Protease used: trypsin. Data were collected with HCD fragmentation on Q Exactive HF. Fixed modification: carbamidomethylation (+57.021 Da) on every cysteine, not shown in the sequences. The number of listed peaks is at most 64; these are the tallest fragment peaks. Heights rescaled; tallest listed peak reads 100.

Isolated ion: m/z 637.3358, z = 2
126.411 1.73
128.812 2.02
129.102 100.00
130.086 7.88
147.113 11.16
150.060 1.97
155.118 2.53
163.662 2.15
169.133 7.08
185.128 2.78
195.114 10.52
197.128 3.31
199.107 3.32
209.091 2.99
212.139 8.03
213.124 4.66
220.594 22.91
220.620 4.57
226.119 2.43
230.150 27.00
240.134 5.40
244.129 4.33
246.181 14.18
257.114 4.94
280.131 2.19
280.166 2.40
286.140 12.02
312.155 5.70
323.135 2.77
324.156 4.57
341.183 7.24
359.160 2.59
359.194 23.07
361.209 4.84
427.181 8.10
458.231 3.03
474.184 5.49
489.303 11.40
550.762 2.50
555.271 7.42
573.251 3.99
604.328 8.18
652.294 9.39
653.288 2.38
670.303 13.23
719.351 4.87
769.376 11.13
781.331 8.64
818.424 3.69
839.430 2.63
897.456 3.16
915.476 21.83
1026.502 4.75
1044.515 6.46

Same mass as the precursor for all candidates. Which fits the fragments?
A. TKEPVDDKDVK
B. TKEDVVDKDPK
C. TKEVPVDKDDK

Best fit: A
Looking at matched b and y ions, we get 11 for A, 5 for B and 6 for C.

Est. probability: 0.99
Ion assignments:
  147.113 y1
  246.181 y2
  361.209 y3
  489.303 y4
  604.328 y5
  719.351 y6
  818.424 y7
  915.476 y8
  1044.515 y9
  230.150 b2
  359.194 b3
  129.102 y1-18
  130.086 y1-17
  897.456 y8-18
  1026.502 y9-18
  212.139 b2-18
  213.124 b2-17
  341.183 b3-18
  555.271 b10-18(2+)
  312.155 internal PVD
  427.181 internal PVDD
  474.184 internal DDKD
  670.303 internal PVDDKD